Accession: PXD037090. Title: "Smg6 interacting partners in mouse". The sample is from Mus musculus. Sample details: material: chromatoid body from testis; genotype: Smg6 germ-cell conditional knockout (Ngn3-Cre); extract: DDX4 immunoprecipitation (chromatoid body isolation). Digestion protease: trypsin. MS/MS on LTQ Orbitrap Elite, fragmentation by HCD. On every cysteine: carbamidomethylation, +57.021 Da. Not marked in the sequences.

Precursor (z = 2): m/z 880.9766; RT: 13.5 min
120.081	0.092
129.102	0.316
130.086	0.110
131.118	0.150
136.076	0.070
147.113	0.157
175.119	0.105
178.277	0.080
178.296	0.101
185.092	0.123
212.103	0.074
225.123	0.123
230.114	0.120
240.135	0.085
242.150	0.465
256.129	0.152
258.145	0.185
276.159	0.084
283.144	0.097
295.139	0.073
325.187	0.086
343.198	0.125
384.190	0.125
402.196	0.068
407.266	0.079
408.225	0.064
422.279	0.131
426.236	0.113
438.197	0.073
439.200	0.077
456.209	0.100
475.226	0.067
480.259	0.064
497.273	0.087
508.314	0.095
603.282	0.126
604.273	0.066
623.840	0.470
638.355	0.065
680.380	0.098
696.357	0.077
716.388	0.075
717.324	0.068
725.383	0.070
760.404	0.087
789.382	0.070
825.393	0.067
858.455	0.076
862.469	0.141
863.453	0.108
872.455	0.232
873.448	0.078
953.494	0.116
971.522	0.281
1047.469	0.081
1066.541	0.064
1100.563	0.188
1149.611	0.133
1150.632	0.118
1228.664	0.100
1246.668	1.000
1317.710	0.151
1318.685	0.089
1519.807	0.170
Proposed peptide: IQTTAPPVKESSFVEK
Confidence: 99%
Other candidates: -
Modified residues: none; Theoretical neutral mass: 1759.9356 Da; Explained intensity: 58%; Cleavages seen: 10 of 15; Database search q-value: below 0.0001; From protein: NADPH--cytochrome P450 reductase (Por, P37040); Organism: Mus musculus; Measured neutral mass: 1759.939 Da
Labelled peaks:
120.081	0.092 <Imm-F>
129.102	0.316 <y1-H2O>
130.086	0.110 <y1-NH3>
131.118	0.150 <?>
136.076	0.070 <?>
147.113	0.157 <y1>
175.119	0.105 <?>
178.277	0.080 <?>
178.296	0.101 <?>
185.092	0.123 <?>
212.103	0.074 <internal-QT-H2O>
225.123	0.123 <b2-NH3>
230.114	0.120 <internal-QT>
240.135	0.085 <?>
242.150	0.465 <b2>
256.129	0.152 <?>
258.145	0.185 <y2-H2O>
276.159	0.084 <y2>
283.144	0.097 <?>
295.139	0.073 <?>
325.187	0.086 <b3-H2O>
343.198	0.125 <b3>
384.190	0.125 <?>
402.196	0.068 <internal-QTTA>
407.266	0.079 <?>
408.225	0.064 <?>
422.279	0.131 <internal-PPVK>
426.236	0.113 <b4-H2O>
438.197	0.073 <?>
439.200	0.077 <?>
456.209	0.100 <?>
475.226	0.067 <?>
480.259	0.064 <?>
497.273	0.087 <b5-H2O>
508.314	0.095 <?>
603.282	0.126 <?>
604.273	0.066 <?>
623.840	0.470 <y11^2+>
638.355	0.065 <internal-PPVKES>
680.380	0.098 <?>
696.357	0.077 <y6>
716.388	0.075 <?>
717.324	0.068 <?>
725.383	0.070 <?>
760.404	0.087 <y14^2+>
789.382	0.070 <?>
825.393	0.067 <y7>
858.455	0.076 <?>
862.469	0.141 <?>
863.453	0.108 <?>
872.455	0.232 <prec-NH3^2+>
873.448	0.078 <?>
953.494	0.116 <y8>
971.522	0.281 <?>
1047.469	0.081 <?>
1066.541	0.064 <?>
1100.563	0.188 <?>
1149.611	0.133 <y10>
1150.632	0.118 <?>
1228.664	0.100 <y11-H2O>
1246.668	1.000 <y11>
1317.710	0.151 <y12>
1318.685	0.089 <?>
1519.807	0.170 <y14>